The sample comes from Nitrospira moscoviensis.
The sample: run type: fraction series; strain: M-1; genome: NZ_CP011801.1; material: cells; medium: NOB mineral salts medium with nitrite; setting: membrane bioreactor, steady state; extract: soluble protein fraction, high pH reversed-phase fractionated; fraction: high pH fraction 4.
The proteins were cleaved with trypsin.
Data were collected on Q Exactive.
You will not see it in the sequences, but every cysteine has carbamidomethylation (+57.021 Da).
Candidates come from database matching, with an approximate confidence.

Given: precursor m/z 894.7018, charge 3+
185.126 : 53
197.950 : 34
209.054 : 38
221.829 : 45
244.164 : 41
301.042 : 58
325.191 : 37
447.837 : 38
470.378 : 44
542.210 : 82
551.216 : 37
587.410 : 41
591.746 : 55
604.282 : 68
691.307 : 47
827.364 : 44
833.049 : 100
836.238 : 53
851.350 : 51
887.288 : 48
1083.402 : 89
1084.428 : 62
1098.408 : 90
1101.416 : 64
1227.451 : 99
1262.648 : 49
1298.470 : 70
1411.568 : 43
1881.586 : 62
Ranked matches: {"SAHDCSDGGLTVALAESCCSGPSGMR": "probable"}
Mods: only the fixed ones
Calculated mass: 2681.0938 Da
Cleavages seen: 9 of 25
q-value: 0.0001
Species: Nitrospira moscoviensis
Ion assignments: 185.126 -> AL internal, 542.210 -> b11-H2O++, 551.216 -> b11++, 591.746 -> b12-H2O++, 604.282 -> y6, 691.307 -> y7, 827.364 -> b17-H2O++, 851.350 -> y8, 887.288 -> b9, 1083.402 -> b11-H2O, 1098.408 -> y10, 1101.416 -> b11, 1227.451 -> y11, 1298.470 -> y12, 1411.568 -> y13